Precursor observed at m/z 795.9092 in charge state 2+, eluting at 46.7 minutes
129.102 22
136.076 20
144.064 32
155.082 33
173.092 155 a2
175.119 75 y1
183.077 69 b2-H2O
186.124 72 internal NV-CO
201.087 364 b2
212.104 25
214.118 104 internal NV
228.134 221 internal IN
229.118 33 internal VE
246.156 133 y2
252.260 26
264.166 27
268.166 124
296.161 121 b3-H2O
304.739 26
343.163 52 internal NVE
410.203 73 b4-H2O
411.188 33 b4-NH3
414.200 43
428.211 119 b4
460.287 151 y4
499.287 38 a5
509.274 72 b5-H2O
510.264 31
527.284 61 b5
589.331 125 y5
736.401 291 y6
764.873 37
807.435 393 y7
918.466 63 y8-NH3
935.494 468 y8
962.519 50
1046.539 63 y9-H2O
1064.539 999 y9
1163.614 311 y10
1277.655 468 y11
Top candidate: EAINVEQAFQ(+0.98)TIAR (confidence 99%)
Mods: deamidation on Q10; Formula: C69H111N19O24; Theoretical neutral mass: 1589.8049 Da; Mass error: -0.7 ppm; Explained intensity: 91%; Bonds covered: 11 of 13; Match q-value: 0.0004; Measured neutral mass: 1589.804 Da; Order not shown by the fragments: E1-A2, T11-I12

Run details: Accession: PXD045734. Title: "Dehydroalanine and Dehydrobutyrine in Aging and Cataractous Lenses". Origin (species): Homo sapiens. Experimental condition: material: lens fiber cells; extract: urea-insoluble fraction. The protein sample was treated with trypsin for digestion. Spectra were recorded on Q Exactive using HCD fragmentation.